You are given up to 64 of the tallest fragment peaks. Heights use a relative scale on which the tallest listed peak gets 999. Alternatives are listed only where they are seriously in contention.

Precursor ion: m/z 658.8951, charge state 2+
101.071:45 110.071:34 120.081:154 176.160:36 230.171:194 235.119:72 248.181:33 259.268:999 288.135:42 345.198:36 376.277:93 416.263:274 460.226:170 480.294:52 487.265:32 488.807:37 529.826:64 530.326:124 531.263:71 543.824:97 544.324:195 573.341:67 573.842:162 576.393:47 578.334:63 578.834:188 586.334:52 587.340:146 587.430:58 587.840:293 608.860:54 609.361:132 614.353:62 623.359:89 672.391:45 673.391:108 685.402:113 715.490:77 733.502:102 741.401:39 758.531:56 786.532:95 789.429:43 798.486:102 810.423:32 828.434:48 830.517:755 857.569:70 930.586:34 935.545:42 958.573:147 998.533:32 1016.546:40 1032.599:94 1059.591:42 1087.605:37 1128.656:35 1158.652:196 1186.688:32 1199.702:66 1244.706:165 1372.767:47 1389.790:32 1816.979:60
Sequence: [TMT6plex]-DDAPLSIK[TMT6plex] (confidence 90%)
Calculated mass: 1315.7753 Da | Error: +0.3 ppm | Bond coverage: 6 of 7 | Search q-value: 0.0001 | Source protein: L-Ala--D-Glu endopeptidase (lytH, O32130) | Location: 93-100 | Organism: Bacillus subtilis
Ion assignments:
101.071 45 ?
110.071 34 ?
120.081 154 ?
176.160 36 ?
230.171 194 whole tag
235.119 72 ?
248.181 33 ?
259.268 999 ?
288.135 42 ?
345.198 36 b1
376.277 93 y1
416.263 274 ?
460.226 170 b2
480.294 52 ?
487.265 32 ?
488.807 37 ?
529.826 64 ?
530.326 124 ?
531.263 71 b3
543.824 97 ?
544.324 195 ?
573.341 67 ?
573.842 162 ?
576.393 47 y3
578.334 63 ?
578.834 188 ?
586.334 52 ?
587.340 146 ?
587.430 58 ?
587.840 293 ?
608.860 54 ?
609.361 132 ?
614.353 62 ?
623.359 89 ?
672.391 45 ?
673.391 108 ?
685.402 113 ?
715.490 77 ?
733.502 102 ?
741.401 39 b5
758.531 56 ?
786.532 95 y5
789.429 43 ?
798.486 102 ?
810.423 32 b6-H2O
828.434 48 b6
830.517 755 ?
857.569 70 y6
930.586 34 ?
935.545 42 ?
958.573 147 ?
998.533 32 ?
1016.546 40 ?
1032.599 94 ?
1059.591 42 ?
1087.605 37 ?
1128.656 35 ?
1158.652 196 ?
1186.688 32 ?
1199.702 66 ?
1244.706 165 ?
1372.767 47 ?
1389.790 32 ?
1816.979 60 ?

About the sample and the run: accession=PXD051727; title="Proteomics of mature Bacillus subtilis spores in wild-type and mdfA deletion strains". The sample comes from Bacillus subtilis PY79. Recorded for this sample: strain: PY79; material: mature spores; extract: high pH reversed-phase peptide fraction; fraction: 3. Enzyme: trypsin. Measured on Orbitrap Fusion.